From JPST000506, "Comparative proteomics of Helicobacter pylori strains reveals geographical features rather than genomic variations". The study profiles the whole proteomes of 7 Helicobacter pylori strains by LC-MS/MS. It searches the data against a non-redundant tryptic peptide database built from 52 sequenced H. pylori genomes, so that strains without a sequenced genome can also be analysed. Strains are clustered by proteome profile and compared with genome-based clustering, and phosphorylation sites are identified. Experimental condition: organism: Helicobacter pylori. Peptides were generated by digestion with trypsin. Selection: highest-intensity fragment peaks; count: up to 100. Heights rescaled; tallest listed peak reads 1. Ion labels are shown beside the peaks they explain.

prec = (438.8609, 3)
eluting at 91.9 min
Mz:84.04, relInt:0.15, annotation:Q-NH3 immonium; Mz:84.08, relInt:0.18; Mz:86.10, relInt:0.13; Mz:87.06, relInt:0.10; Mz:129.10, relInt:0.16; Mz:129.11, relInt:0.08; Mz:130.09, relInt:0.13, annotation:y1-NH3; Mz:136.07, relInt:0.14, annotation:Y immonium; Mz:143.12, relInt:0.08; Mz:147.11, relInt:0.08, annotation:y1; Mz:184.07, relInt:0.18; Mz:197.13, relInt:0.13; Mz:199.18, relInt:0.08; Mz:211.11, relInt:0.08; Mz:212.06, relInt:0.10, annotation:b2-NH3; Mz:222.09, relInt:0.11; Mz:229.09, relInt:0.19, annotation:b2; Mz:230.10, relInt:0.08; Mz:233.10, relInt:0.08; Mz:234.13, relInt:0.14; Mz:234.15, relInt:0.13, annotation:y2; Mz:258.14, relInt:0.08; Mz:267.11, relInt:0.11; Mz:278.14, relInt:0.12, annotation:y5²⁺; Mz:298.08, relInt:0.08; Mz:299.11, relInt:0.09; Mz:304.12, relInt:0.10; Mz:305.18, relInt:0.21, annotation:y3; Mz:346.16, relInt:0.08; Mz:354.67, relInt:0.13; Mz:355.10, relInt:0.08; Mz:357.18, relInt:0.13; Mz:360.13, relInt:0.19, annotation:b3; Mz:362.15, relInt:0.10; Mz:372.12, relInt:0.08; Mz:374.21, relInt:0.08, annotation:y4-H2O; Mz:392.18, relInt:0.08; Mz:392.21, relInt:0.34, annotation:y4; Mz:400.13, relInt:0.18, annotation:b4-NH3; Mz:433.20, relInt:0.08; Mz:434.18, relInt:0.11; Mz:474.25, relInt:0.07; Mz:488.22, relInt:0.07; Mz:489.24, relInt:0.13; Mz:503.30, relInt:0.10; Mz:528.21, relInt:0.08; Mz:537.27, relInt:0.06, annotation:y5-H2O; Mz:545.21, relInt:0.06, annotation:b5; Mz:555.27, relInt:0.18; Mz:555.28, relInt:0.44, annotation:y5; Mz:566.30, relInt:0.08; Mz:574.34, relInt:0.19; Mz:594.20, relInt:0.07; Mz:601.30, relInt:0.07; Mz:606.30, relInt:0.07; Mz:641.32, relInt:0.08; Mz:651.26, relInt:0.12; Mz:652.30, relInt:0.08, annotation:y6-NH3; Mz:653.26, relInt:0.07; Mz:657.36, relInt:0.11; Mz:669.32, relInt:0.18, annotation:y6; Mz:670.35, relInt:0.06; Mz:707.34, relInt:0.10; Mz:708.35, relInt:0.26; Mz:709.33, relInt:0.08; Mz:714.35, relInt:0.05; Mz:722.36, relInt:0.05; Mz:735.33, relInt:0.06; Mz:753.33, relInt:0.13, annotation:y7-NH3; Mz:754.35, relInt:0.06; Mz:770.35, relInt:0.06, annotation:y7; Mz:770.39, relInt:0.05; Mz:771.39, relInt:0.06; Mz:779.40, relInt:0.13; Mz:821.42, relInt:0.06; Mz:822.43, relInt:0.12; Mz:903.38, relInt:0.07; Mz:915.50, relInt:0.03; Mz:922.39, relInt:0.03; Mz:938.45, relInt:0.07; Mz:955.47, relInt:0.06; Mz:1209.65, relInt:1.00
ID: [+57.0215]-GNMGQTNYSASK (confidence 0.75); alternatively another sequence or form (confidence 0.25)
Measured neutral mass: 1313.561 Da